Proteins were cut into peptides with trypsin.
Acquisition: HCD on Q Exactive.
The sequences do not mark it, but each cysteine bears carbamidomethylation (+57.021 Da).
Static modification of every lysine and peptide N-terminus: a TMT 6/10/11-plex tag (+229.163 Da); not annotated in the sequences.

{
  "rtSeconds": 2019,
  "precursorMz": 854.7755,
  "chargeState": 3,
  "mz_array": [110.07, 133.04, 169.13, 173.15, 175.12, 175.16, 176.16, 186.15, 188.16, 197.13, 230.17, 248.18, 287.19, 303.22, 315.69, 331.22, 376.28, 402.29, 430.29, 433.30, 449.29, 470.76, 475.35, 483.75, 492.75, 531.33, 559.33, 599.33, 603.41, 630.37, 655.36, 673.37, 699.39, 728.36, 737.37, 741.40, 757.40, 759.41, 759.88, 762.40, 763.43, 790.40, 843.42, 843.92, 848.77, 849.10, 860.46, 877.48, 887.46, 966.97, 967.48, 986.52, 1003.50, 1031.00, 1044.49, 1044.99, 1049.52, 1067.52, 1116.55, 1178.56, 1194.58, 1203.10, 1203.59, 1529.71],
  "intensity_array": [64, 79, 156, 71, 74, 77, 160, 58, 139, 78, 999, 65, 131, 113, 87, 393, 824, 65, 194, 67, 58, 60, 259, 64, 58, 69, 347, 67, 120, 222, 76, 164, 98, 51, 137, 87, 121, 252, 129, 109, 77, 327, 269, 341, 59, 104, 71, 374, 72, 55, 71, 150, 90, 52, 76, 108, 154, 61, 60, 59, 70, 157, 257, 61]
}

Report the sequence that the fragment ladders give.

A neutral mass of 2561.305 Da follows from the precursor at m/z 854.7755 with charge 3+.

Here is the y series, read from the C-terminus and starting from water plus a proton (19.018):
y1 376.28: +357.26 = K(+229.16)
y2 475.35: +99.07 = V
y3 603.41: +128.06 = Q
y5 877.48: +274.07 = possibly C(+57.02) + N (order not shown)
y7 1049.52: +172.04 = possibly D + G (order not shown)
y8 1178.56: +129.04 = E
Whole peptide (MH+) minus the last y ion: 1383.75 = residues left unassigned

b fragments, read from the N-terminus, starting with one proton (1.007):
b1 331.22: +330.21 = T with the terminal +229.16
b2 430.29: +99.07 = V
b3 559.33: +129.04 = E
b4 630.37: +71.04 = A
b5 790.40: +160.03 = C(+57.02)
b6 887.46: +97.06 = P
b7 986.52: +99.06 = V

The complement of y 1178.56 lies 398.24 from b 986.52: residues left unassigned

These steps get as far as TVEACPV<gap 398.24>E<gap 172.04><gap 274.07>QVK, leaving the gaps open.

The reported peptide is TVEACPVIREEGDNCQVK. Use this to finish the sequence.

Gap 398.24 -> IRE (398.228)
Gap 172.04 -> GD (172.048)
Gap 274.07 -> NC[+57.0215] (274.074)
The whole peptide comes to 2561.298 Da, against 2561.305 measured.

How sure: 99%
Peak identities: whole tag 230.17; y1 376.28; b1 331.22; y5 877.48; b3 559.33; b13^2 iso1 843.92; b5 790.40; b13^2 843.42; y2 475.35; b4 630.37; b2 430.29; int(PV-CO) 169.13; y7 1049.52; b7 986.52; b11^2 757.40; y3 603.41; a1 303.22; a5 762.40; b16^2 iso1 1044.99; parent-NH3^3 849.10; immonium C(cam) 133.04; int(PV) 197.13; b16^2 1044.49; b6 887.46; y5-NH3 860.46; y14^2 iso1 967.48; a3 531.33; a2 402.29; y17^2 1116.55; y8 1178.56; parent-H2O^3 848.77; y14^2 966.97